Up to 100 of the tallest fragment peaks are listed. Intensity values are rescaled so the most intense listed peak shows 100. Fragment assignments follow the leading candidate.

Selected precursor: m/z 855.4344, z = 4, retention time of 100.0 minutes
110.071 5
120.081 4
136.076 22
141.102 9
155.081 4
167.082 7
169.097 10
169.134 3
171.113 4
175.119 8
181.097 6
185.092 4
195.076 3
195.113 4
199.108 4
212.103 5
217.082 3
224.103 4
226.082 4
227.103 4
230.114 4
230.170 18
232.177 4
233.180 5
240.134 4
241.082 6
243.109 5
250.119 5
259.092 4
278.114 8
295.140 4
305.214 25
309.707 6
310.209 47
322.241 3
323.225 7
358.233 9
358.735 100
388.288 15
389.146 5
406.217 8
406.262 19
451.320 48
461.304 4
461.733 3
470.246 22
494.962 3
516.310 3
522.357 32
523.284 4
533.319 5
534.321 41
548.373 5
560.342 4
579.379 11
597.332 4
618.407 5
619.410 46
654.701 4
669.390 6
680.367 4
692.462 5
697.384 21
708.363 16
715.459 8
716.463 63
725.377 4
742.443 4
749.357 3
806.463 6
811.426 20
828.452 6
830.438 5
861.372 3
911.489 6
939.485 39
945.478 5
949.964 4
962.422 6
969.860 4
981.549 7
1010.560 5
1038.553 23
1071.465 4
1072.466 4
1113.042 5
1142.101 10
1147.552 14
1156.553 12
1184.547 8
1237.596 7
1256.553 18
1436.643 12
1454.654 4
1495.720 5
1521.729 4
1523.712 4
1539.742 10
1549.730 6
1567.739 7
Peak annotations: 451.32 = y1, 522.36 = y2, 619.41 = y3, 310.21 = y3^2+, 716.46 = y4, 358.74 = y4^2+, 406.26 = b1, 534.32 = b2, 697.38 = b3, 811.43 = b4, 939.49 = b5, 1038.55 = b6, 949.96 = b13^2+, 1113.04 = b16^2+, 830.44 = y12-17^2+, 1142.10 = y18-98^2+, 516.31 = b2-18, 1147.55 = b17-98^2+, 669.39 = a3, 911.49 = a5, 1010.56 = a6, 141.10 = PA-28 internal, 167.08 = PS-18 internal, 169.10 = PA internal, 171.11 = TP-28 internal, 181.10 = TP-18 internal, 185.09 = PS internal, 195.11 = PP internal, 199.11 = TP internal, 217.08 = SE internal, 243.11 = NQ internal, 250.12 = YN-28 internal, 278.11 = YN internal, 120.08 = F immonium, 136.08 = Y immonium, 305.21 = intact tag
Interpretation: [TMTpro]-TQYNQVPSEDFERTPQS[Phospho]PTLPPAK[TMTpro], 60%; or [TMTpro]-TQYNQVPSEDFERTPQSPT[Phospho]LPPAK[TMTpro], 25%; or [TMTpro]-TQYNQVPSEDFERT[Phospho]PQSPTLPPAK[TMTpro], 10%
Protein: Coxsackievirus and adenovirus receptor (CXADR, P78310); Residues: 316-339; Observed mass: 3417.708 Da

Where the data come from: In terms of species, the sample is from Homo sapiens. Conditions of this sample: material: cortical organoids. The proteins were cleaved with trypsin. MS2 spectra: HCD, acquired on Orbitrap Fusion Lumos.